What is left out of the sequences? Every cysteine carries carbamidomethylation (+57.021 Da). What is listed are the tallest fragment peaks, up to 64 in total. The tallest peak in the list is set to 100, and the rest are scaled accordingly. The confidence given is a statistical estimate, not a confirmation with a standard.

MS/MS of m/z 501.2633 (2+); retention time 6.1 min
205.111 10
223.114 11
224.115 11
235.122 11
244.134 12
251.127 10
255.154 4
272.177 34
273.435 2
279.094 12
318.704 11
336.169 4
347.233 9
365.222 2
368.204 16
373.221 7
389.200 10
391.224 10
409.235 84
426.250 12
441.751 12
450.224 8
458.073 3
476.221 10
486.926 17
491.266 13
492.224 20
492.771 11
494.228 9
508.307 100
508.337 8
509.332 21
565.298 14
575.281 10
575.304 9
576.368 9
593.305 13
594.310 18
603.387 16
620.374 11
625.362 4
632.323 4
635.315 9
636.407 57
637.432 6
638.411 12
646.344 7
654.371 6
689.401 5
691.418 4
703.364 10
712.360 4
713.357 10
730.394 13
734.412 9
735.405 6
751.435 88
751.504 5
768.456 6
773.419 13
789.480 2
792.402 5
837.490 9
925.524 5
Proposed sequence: SYDKVHPR (high)
Modified residues: none
Error: +3.0 ppm
Matched intensity: 51%
Backbone bonds with an ion: 5 of 7
Neutral mass: 1000.512 Da
Peak assignments: {"508.307": "y4", "751.435": "y6", "409.235": "y3", "636.407": "y5", "272.177": "y2", "593.305": "b5", "491.266": "y4-NH3", "318.704": "y5++", "223.114": "a2", "575.281": "b5-H2O", "476.221": "b4-H2O", "391.224": "y3-H2O", "494.228": "b4", "734.412": "y6-NH3", "712.360": "b6-H2O"}

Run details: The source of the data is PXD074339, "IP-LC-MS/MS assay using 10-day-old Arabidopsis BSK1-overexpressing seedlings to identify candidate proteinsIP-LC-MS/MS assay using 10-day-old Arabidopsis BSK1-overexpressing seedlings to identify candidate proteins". The sample is from Arabidopsis thaliana. Recorded for this sample: material: seedlings; time: 10 days; extract: anti-GFP immunoprecipitation. Enzyme: trypsin. Acquisition: CID on timsTOF Pro.